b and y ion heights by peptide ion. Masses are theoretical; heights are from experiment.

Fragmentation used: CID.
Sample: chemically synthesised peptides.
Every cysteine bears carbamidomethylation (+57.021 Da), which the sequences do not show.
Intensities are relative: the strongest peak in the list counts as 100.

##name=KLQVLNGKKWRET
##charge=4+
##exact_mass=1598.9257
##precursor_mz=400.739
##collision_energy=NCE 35
120.0655: 1 [y1]
121.5968: 1 [b2++]
185.6261: 1 [b3++]
235.1603: 1 [b4++]
240.4660: 1 [y5+++]
242.1863: 2 [b2]
249.1081: 1 [y2]
283.1643: 1 [y6+++]
291.7023: 1 [b5++]
294.5237: 1 [b8+++]
296.1479: 1 [y4++]
302.1715: 1 [y7+++]
337.2221: 1 [b9+++]
340.1858: 3 [y8+++]
348.7238: 1 [b6++]
360.1954: 1 [y5++]
370.2449: 5 [b3]
399.2485: 1 [b10+++]
405.2092: 1 [y3]
410.9033: 2 [y10+++]
424.2429: 2 [y6++]
441.2820: 1 [b8++]
451.2822: 1 [b11+++]
452.7536: 18 [y7++]
453.5895: 11 [y11+++]
469.3133: 21 [b4]
505.3295: 1 [b9++]
509.7751: 100 [y8++]
566.3171: 9 [y9++]
582.3973: 1 [b5]
591.2885: 2 [y4]
598.3691: 1 [b10++]
615.8513: 4 [y10++]
679.8806: 1 [y11++]
696.4403: 1 [b6]
719.3835: 2 [y5]
736.4226: 1 [y12++]
753.4617: 1 [b7]
847.4785: 1 [y6]
881.5567: 1 [b8]
904.4999: 1 [y7]
1018.5428: 1 [y8]
//

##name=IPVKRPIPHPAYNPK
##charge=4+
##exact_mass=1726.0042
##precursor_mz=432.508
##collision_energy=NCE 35
147.1128: 1 [y1]
211.1441: 3 [b2]
219.6574: 1 [b4++]
231.1586: 1 [b6+++]
244.1656: 2 [y2]
261.1396: 1 [y4++]
276.1451: 1 [y7+++]
296.6581: 1 [y5++]
301.2043: 1 [b8+++]
308.4960: 1 [y8+++]
310.2125: 1 [b3]
358.2085: 1 [y3]
379.2415: 1 [b10+++]
402.9205: 5 [b11+++]
413.7140: 4 [y7++]
438.3075: 1 [b4]
451.3027: 1 [b8++]
462.2403: 3 [y8++]
495.2892: 5 [b13+++]
518.7823: 7 [y9++]
519.8322: 100 [b9++]
521.2719: 17 [y4]
538.6473: 6 [y14+++]
567.3087: 3 [y10++]
568.3586: 1 [b10++]
592.3090: 6 [y5]
594.4086: 1 [b5]
603.8771: 1 [b11++]
645.3593: 1 [y11++]
685.4088: 4 [b12++]
689.3617: 14 [y6]
691.4614: 2 [b6]
709.4068: 2 [y12++]
742.4302: 3 [b13++]
758.9410: 1 [y13++]
804.5454: 1 [b7]
807.4673: 1 [y14++]
826.4206: 1 [y7]
901.5982: 1 [b8]
923.4734: 1 [y8]
//

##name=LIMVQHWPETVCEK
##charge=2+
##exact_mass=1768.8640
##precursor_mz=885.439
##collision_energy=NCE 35
276.1554: 1 [y2]
358.2159: 5 [b3]
436.1860: 15 [y3]
457.2843: 4 [b4]
503.2706: 1 [b8++]
524.7421: 1 [y8++]
535.2545: 5 [y4]
585.3429: 4 [b5]
593.2715: 5 [y9++]
618.3157: 1 [b10++]
636.3021: 13 [y5]
657.3008: 2 [y10++]
667.8499: 1 [b11++]
706.8350: 7 [y11++]
722.4018: 25 [b6]
765.3447: 4 [y6]
772.3552: 36 [y12++]
812.3865: 1 [b13++]
828.8973: 5 [y13++]
862.3975: 100 [y7]
908.4811: 41 [b7]
1005.5339: 2 [b8]
1048.4768: 57 [y8]
1134.5764: 8 [b9]
1185.5358: 44 [y9]
1235.6241: 3 [b10]
1313.5942: 10 [y10]
1334.6925: 11 [b11]
1412.6627: 4 [y11]
1494.7231: 4 [b12]
1543.7032: 3 [y12]
1623.7657: 5 [b13]
1656.7872: 1 [y13]
//

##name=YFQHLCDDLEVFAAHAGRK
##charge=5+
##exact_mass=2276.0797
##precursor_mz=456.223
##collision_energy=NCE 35
144.4290: 1 [y4+++]
147.1128: 1 [y1]
152.1106: 1 [y2++]
190.1153: 1 [y5+++]
216.1399: 1 [y4++]
237.4734: 1 [y7+++]
284.6693: 1 [y5++]
286.4962: 28 [y8+++]
303.2139: 1 [y2]
311.1390: 1 [b2]
319.5190: 43 [y9+++]
345.1739: 1 [b5++]
355.7065: 33 [y7++]
360.2354: 1 [y3]
362.5332: 5 [y10+++]
400.2279: 2 [y11+++]
425.1892: 1 [b6++]
429.2407: 97 [y8++]
438.5702: 6 [y12+++]
439.1976: 6 [b3]
476.9125: 1 [y13+++]
478.7749: 100 [y9++]
482.7027: 1 [b7++]
530.2560: 1 [y14+++]
540.2162: 27 [b8++]
543.2961: 26 [y10++]
568.3314: 1 [y5]
576.2565: 1 [b4]
596.7582: 49 [b9++]
613.6371: 1 [y16+++]
616.2787: 1 [b15+++]
639.3685: 1 [y6]
656.3232: 1 [y17+++]
657.3517: 1 [y12++]
661.2795: 92 [b10++]
689.3406: 1 [b5]
705.3461: 1 [y18+++]
710.8137: 14 [b11++]
710.9987: 14 [b18+++]
784.3480: 1 [b12++]
849.3712: 1 [b6]
851.4225: 1 [y15++]
857.4741: 1 [y8]
923.9145: 1 [b15++]
964.3982: 1 [b7]
1057.5155: 1 [y18++]
1079.4250: 1 [b8]
1192.5092: 1 [b9]
1321.5518: 1 [b10]
//

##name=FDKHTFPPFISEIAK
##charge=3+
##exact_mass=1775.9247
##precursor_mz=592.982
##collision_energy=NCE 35
196.1024: 1 [b3++]
218.1499: 1 [y2]
263.1026: 1 [b2]
274.1579: 1 [y5++]
315.1557: 1 [b5++]
331.2340: 1 [y3]
388.6899: 3 [b6++]
391.1976: 1 [b3]
437.2163: 5 [b7++]
452.7606: 1 [y8++]
460.2766: 1 [y4]
485.7427: 1 [b8++]
501.2870: 100 [y9++]
528.2565: 1 [b4]
547.3086: 2 [y5]
559.2769: 2 [b9++]
574.8212: 2 [y10++]
615.8190: 1 [b10++]
629.3042: 1 [b5]
659.3350: 1 [b11++]
660.3926: 2 [y6]
693.8745: 1 [y12++]
723.8563: 1 [b12++]
776.3726: 26 [b6]
780.3983: 1 [b13++]
807.4611: 3 [y7]
815.9169: 1 [b14++]
873.4254: 1 [b7]
904.5139: 7 [y8]
1001.5666: 4 [y9]
1117.5465: 1 [b9]
1148.6350: 1 [y10]
//

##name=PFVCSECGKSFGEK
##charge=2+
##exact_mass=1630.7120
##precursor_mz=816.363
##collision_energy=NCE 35
245.1284: 18 [b2]
276.1554: 1 [y2]
333.1768: 12 [y3]
344.1969: 18 [b3]
376.7005: 1 [y7++]
456.7158: 2 [y8++]
480.2453: 14 [y4]
504.2275: 15 [b4]
521.2371: 2 [y9++]
533.2283: 2 [b9++]
564.7531: 2 [y10++]
567.2773: 43 [y5]
591.2595: 10 [b5]
644.7684: 23 [y11++]
650.2784: 3 [b11++]
678.7892: 5 [b12++]
694.3027: 100 [y12++]
695.3723: 13 [y6]
720.3021: 17 [b6]
743.3105: 23 [b13++]
752.3937: 59 [y7]
767.8369: 30 [y13++]
880.3328: 8 [b7]
912.4244: 43 [y8]
937.3542: 3 [b8]
1041.4669: 27 [y9]
1065.4492: 31 [b9]
1128.4990: 58 [y10]
1152.4812: 8 [b10]
1288.5297: 69 [y11]
1299.5497: 13 [b11]
1356.5712: 5 [b12]
1387.5980: 25 [y12]
1485.6138: 12 [b13]
1534.6665: 2 [y13]
//

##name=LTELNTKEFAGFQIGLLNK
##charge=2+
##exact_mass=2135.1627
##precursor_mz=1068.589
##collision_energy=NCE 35
344.1816: 7 [b3]
374.2398: 16 [y3]
457.2657: 10 [b4]
487.3239: 12 [y4]
495.2926: 2 [y9++]
530.8111: 3 [y10++]
544.3453: 35 [y5]
571.3086: 12 [b5]
574.3033: 2 [b10++]
602.8140: 6 [b11++]
604.3453: 3 [y11++]
657.4294: 32 [y6]
672.3563: 16 [b6]
676.3483: 7 [b12++]
732.9141: 12 [y13++]
740.3776: 14 [b13++]
783.4379: 20 [y14++]
785.4880: 35 [y7]
800.4512: 10 [b7]
825.4303: 18 [b15++]
840.4594: 27 [y15++]
881.9724: 17 [b16++]
897.0015: 73 [y16++]
929.4938: 45 [b8]
932.5564: 44 [y8]
938.5144: 15 [b17++]
961.5227: 39 [y17++]
989.5778: 97 [y9]
995.5358: 20 [b18++]
1012.0466: 25 [y18++]
1060.6150: 47 [y10]
1076.5623: 6 [b9]
1147.5994: 41 [b10]
1204.6208: 10 [b11]
1207.6833: 65 [y11]
1336.7260: 100 [y12]
1351.6892: 33 [b12]
1464.8209: 46 [y13]
1479.7478: 22 [b13]
1565.8687: 33 [y14]
1592.8319: 43 [b14]
1649.8534: 6 [b15]
1679.9115: 20 [y15]
1762.9374: 15 [b16]
1876.0215: 18 [b17]
1990.0645: 2 [b18]
//

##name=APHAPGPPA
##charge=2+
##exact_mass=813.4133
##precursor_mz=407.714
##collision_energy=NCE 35
169.0972: 1 [b2]
187.1077: 55 [y2]
189.1002: 1 [b4++]
237.6266: 1 [b5++]
266.1373: 1 [b6++]
284.1605: 33 [y3]
306.1561: 10 [b3]
314.6637: 62 [b7++]
323.6690: 2 [y7++]
341.1819: 6 [y4]
363.1901: 100 [b8++]
372.1954: 14 [y8++]
377.1932: 39 [b4]
438.2347: 42 [y5]
474.2459: 5 [b5]
509.2718: 9 [y6]
531.2674: 25 [b6]
628.3202: 65 [b7]
646.3307: 3 [y7]
725.3729: 1 [b8]
743.3835: 2 [y8]
//

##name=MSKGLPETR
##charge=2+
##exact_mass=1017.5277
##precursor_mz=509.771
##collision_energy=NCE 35
175.1190: 3 [y1]
219.0798: 3 [b2]
251.6346: 1 [y4++]
259.1438: 2 [b5++]
276.1666: 48 [y2]
308.1767: 1 [y5++]
347.1747: 8 [b3]
372.1915: 2 [b7++]
400.7349: 61 [y7++]
404.1962: 7 [b4]
405.2092: 4 [y3]
422.7153: 1 [b8++]
444.2509: 23 [y8++]
502.2620: 86 [y4]
517.2803: 16 [b5]
614.3331: 3 [b6]
615.3461: 16 [y5]
672.3675: 100 [y6]
743.3756: 35 [b7]
800.4625: 10 [y7]
844.4233: 3 [b8]
887.4945: 8 [y8]
//

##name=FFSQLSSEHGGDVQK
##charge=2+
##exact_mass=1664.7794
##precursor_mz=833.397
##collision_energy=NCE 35
275.1714: 2 [y2]
295.1441: 6 [b2]
374.2398: 18 [y3]
382.1761: 2 [b3]
489.2667: 7 [y4]
510.2347: 12 [b4]
522.2413: 2 [y10++]
546.2882: 5 [y5]
589.2673: 2 [b11++]
603.3097: 37 [y6]
623.3188: 14 [b5]
642.8126: 23 [y12++]
686.3286: 67 [y13++]
696.3149: 4 [b13++]
710.3508: 9 [b6]
740.3686: 41 [y7]
759.8628: 8 [y14++]
760.3442: 6 [b14++]
797.3828: 30 [b7]
869.4112: 15 [y8]
956.4432: 62 [y9]
1043.4752: 100 [y10]
1063.4844: 25 [b9]
1120.5059: 10 [b10]
1156.5593: 30 [y11]
1177.5272: 10 [b11]
1284.6179: 12 [y12]
1292.5542: 35 [b12]
1371.6499: 15 [y13]
1391.6227: 23 [b13]
1518.7183: 4 [y14]
1519.6812: 13 [b14]
//

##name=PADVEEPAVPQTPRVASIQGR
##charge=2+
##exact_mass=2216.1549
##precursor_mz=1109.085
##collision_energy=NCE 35
360.1990: 1 [y3]
383.1925: 2 [b4]
473.2831: 1 [y4]
512.2351: 2 [b5]
542.8147: 1 [y10++]
560.3151: 1 [y5]
631.3522: 2 [y6]
641.2777: 7 [b6]
655.3704: 4 [y12++]
704.9046: 3 [y13++]
730.4206: 3 [y7]
738.3304: 1 [b7]
740.4232: 1 [y14++]
744.3781: 1 [b14++]
788.9495: 100 [y15++]
809.3676: 4 [b8]
829.4308: 1 [b16++]
853.4708: 36 [y16++]
872.9468: 1 [b17++]
908.4360: 5 [b9]
929.4889: 1 [b18++]
983.5745: 5 [y9]
993.5182: 1 [b19++]
1005.4888: 1 [b10]
1060.5583: 2 [y20++]
1084.6222: 2 [y10]
1133.5474: 1 [b11]
1212.6808: 1 [y11]
1234.5950: 1 [b12]
1309.7335: 8 [y12]
1331.6478: 1 [b13]
1408.8019: 1 [y13]
1479.8390: 1 [y14]
1487.7489: 1 [b14]
1576.8918: 2 [y15]
1586.8173: 1 [b15]
1657.8544: 1 [b16]
1744.8865: 1 [b17]
1857.9705: 1 [b18]
1986.0291: 1 [b19]
//

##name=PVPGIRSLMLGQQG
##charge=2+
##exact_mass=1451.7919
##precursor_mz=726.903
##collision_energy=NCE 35
204.0979: 1 [y2]
294.1812: 1 [b3]
332.1565: 1 [y3]
351.2027: 1 [b4]
354.2136: 1 [b7++]
389.1779: 3 [y4]
464.2867: 2 [b5]
476.2758: 1 [b9++]
495.2635: 1 [y9++]
502.2620: 6 [y5]
532.8179: 1 [b10++]
561.3286: 1 [b11++]
580.3162: 2 [y11++]
620.3879: 11 [b6]
625.3579: 4 [b12++]
628.8427: 100 [y12++]
633.3025: 7 [y6]
678.3768: 5 [y13++]
689.3872: 21 [b13++]
707.4199: 1 [b7]
746.3865: 1 [y7]
820.5040: 6 [b8]
833.4186: 2 [y8]
951.5444: 9 [b9]
989.5197: 3 [y9]
1064.6285: 14 [b10]
1102.6038: 1 [y10]
1121.6499: 2 [b11]
1159.6252: 1 [y11]
1249.7085: 5 [b12]
1256.6780: 14 [y12]
1355.7463: 1 [y13]
//